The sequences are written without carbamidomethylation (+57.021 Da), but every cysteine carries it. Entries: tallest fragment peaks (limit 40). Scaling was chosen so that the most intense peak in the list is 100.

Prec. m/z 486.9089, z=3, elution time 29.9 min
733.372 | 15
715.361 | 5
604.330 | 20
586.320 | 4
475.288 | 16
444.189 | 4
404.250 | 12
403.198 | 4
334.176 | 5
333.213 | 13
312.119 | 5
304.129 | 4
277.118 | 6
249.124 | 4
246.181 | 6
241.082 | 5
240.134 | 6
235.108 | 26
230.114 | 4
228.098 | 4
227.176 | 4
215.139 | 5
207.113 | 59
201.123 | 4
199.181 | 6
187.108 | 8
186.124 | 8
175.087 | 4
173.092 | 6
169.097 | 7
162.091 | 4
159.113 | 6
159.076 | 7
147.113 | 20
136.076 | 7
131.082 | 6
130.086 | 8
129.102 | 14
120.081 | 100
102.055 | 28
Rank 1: SFVSASFEEAASVK
ID confidence: 0.99
Modifications: none; Monoisotopic mass: 1457.7038 Da; Error: +0.7 ppm; Bonds covered: 9 of 13; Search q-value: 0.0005; Organism: Methanothermobacter thermautotrophicus; Order not fixed by the main ion series: S1-F2, S4-F7
What each peak is:
- y1, 147.113
- y2, 246.181
- y3, 333.213
- y4, 404.250
- y5, 475.288
- y6, 604.330
- y7, 733.372
- b2, 235.108
- b3, 334.176
- y1-18, 129.102
- y1-17, 130.086
- y6-18, 586.320
- y7-18, 715.361
- b4-18, 403.198
- a2, 207.113
- int SA-28, 131.082
- int SA, 159.076
- int VS-28, 159.113
- int VS-18, 169.097
- int VS, 187.108
- int AAS, 230.114
- int FE-28, 249.124
- int FE, 277.118
- E immonium, 102.055
- F immonium, 120.081

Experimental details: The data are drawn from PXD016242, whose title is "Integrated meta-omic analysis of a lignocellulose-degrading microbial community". Recorded for this sample: organism: SEM1b microbial consortium (Ruminiclostridium thermocellum, Coprothermobacter proteolyticus, Methanothermobacter thermautotrophicus and others); material: cells from culture; medium: spruce cellulose medium; time: 13 h. The digest was prepared with trypsin. Tandem mass spectra were obtained on Q Exactive by means of HCD fragmentation.